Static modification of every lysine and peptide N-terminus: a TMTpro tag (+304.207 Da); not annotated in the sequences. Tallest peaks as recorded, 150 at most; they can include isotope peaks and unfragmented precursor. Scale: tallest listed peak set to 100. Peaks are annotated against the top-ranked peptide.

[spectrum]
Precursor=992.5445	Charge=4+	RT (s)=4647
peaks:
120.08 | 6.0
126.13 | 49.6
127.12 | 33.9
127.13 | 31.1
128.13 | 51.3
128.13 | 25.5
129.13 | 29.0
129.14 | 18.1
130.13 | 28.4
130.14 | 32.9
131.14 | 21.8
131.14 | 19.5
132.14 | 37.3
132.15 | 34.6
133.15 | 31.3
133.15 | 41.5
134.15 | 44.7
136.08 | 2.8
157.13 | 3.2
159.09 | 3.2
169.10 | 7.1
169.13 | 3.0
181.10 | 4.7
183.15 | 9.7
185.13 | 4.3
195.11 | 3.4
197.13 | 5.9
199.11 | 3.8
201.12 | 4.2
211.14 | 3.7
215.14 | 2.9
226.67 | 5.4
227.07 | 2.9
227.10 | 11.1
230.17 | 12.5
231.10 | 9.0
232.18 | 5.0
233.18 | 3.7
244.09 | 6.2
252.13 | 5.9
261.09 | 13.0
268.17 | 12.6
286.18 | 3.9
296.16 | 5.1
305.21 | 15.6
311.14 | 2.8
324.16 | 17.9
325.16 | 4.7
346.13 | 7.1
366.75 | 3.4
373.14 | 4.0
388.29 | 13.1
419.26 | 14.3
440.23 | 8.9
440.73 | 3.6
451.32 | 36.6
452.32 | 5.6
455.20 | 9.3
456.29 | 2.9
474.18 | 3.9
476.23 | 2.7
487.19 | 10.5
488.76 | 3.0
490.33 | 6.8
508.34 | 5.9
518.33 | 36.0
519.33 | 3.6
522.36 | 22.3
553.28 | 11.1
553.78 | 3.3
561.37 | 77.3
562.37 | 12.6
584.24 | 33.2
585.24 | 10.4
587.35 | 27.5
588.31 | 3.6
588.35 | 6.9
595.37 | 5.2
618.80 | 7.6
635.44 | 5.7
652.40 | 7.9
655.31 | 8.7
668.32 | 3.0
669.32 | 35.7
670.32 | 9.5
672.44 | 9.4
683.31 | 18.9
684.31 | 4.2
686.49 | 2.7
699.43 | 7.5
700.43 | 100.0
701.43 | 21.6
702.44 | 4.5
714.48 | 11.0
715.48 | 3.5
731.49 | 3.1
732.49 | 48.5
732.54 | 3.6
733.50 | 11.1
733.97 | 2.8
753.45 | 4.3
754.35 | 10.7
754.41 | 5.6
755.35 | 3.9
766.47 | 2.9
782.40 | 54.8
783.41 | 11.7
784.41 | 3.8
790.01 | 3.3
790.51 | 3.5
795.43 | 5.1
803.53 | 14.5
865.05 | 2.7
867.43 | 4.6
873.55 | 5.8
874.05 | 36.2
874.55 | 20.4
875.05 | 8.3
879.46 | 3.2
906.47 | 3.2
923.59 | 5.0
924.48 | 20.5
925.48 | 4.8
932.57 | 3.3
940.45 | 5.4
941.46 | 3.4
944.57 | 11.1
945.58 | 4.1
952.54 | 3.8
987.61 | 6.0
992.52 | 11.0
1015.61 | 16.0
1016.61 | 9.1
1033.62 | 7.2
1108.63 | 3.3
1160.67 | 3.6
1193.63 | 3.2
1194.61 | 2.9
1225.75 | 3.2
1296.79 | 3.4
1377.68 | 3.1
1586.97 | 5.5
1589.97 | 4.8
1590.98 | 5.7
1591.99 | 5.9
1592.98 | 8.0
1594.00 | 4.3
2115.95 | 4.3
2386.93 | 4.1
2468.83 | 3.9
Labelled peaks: y1 at 451.32, y2 at 522.36, y3 at 635.44, y4 at 732.49, y4++ at 366.75, y5 at 803.53, y6 at 932.57, y7 at 1033.62, y9++ at 790.01, y11++ at 874.05, y12++ at 923.59, y13++ at 987.61, b1 at 419.26, b2 at 518.33, b3 at 669.32, b4 at 782.40, b5 at 879.46, y4-H2O at 714.48, y7-H2O at 1015.61, y11-H2O++ at 865.05, a2 at 490.33, a4 at 754.41, VPA internal at 268.17, ALT internal at 286.18, PPE internal at 324.16, TED internal at 346.13, EDQ internal at 373.14, PPEM internal at 455.20, TEDQ internal at 474.18, PEME internal at 487.19, PPEME internal at 584.24, PPEMEV internal at 683.31, PALKTE internal at 944.57, cleaved tag at 305.21, tag reporter at 126.13, tag reporter at 127.12, tag reporter at 127.13, tag reporter at 128.13, tag reporter at 128.13, tag reporter at 129.13, tag reporter at 129.14, tag reporter at 130.13, tag reporter at 130.14, tag reporter at 131.14, tag reporter at 131.14, tag reporter at 132.14, tag reporter at 132.15, tag reporter at 133.15, tag reporter at 133.15, tag reporter at 134.15, PPE internal isotope at 325.16, y1 isotope at 452.32, b2 isotope at 519.33, PPEME internal isotope at 585.24, b3 isotope at 670.32, PPEMEV internal isotope at 684.31, y4-H2O isotope at 715.48, y4 isotope at 733.50, b4 isotope at 783.41, b4 2nd isotope at 784.41, y9++ isotope at 790.51, y11++ isotope at 874.55, y11++ 2nd isotope at 875.05, PALKTE internal isotope at 945.58, y7-H2O isotope at 1016.61
Peptide candidates:
  NVC[+47.9847]LPPEMEVALTEDQVPALKTEAPLAK: fairly high
Modified residues: trioxidation on C3
Elemental formula: C156[13C]21H295N35[15N]6O55S2
Precursor error: -0.7 ppm
Bonds covered: 16 of 27
Protein's organism: Homo sapiens
Order not shown by the fragments: P6-D15, P18-A19, L20-K21

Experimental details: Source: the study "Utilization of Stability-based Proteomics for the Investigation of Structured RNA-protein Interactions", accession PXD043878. Sampled organism(s): Homo sapiens. Sample conditions: strain: LNCaP; material: nuclear lysate. Digestion protease: trypsin. Precursors were fragmented using HCD; instrument: Orbitrap Exploris 480.